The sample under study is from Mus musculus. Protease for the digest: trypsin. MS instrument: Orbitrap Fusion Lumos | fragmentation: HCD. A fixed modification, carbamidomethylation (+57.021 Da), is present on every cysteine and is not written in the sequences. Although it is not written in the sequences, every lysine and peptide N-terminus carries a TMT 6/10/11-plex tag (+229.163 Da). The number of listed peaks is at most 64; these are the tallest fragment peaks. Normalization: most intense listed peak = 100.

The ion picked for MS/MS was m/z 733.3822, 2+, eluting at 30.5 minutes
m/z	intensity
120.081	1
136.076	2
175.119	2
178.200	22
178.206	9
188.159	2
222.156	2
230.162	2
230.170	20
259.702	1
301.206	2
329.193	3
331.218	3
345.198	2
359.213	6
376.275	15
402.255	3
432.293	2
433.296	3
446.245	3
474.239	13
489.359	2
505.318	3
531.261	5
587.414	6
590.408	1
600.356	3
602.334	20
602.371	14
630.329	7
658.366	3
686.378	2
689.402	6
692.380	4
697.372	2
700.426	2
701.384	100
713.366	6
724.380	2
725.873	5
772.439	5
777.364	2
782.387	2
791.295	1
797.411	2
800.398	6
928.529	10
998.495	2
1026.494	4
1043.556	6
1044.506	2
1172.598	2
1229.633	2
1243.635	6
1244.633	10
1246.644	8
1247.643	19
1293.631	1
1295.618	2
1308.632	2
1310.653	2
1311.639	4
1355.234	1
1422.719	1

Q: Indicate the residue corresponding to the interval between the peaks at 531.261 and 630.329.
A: gap=99.068; residue=valine (V); residue mass=99.068

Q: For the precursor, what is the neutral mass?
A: By the relation M = (m/z − 1.00728) × 2, M is 1464.750 Da.

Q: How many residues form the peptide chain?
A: 9 residues long.

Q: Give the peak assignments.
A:
  701.384 p-CH4SO(2+)
  230.170 cleaved tag
  602.334 a4
  376.275 y1
  602.371 y3
  474.239 b2
  928.529 y7-CH4SO
  630.329 b4
  800.398 b6-CH4SO
  689.402 y4
  713.366 b5-CH4SO
  1043.556 y8-CH4SO
  359.213 b1
  531.261 b3
  772.439 y5-CH4SO
  1026.494 b8-CH4SO
  446.245 a2
  505.318 y2
  331.218 a1
  777.364 b5
  724.380 p-H2O(2+)

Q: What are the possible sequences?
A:
#1 EDGVM[+15.9949]SPEK | 99%

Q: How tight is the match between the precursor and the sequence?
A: Against the calculated m/z of 733.3841, the error is -2.6 ppm.